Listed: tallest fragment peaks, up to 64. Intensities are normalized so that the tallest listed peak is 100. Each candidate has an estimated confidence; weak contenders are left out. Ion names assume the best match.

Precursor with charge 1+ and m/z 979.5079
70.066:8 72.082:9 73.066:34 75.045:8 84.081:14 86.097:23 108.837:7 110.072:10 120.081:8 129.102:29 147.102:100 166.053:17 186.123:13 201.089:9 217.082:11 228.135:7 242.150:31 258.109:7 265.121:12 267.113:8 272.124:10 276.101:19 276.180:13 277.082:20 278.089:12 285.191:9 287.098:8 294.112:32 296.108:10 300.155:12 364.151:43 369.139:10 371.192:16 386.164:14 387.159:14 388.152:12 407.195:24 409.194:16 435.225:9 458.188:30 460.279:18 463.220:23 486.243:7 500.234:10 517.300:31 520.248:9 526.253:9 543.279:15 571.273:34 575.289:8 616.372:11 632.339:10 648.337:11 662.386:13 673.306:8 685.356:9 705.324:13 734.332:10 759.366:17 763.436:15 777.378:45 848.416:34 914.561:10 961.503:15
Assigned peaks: 460.279 y4 | 517.300 y5 | 616.372 y6 | 763.436 y7 | 217.082 b2 | 364.151 b3 | 463.220 b4 | 520.248 b5 | 648.337 b6 | 777.378 b7 | 848.416 b8 | 759.366 b7-H2O | 435.225 a4 | 961.503 prec-H2O | 285.191 VGK internal | 72.082 imm(V) | 84.081 imm(K-NH3) | 86.097 imm(L/I) | 120.081 imm(F)
Proposed peptide: SEFVGKEAI (confident)
Modifications: none
Calculated mass: 978.5022 Da
Intensity explained: 33%
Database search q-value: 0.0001
Taxon: Homo sapiens
Precursor neutral mass: 978.501 Da
Order not shown by the fragments: S1-E2

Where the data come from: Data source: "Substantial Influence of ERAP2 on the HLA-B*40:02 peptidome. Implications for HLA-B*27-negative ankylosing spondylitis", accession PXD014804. The sample is from Homo sapiens. No protease was added before measurement. Acquisition: HCD on Q Exactive.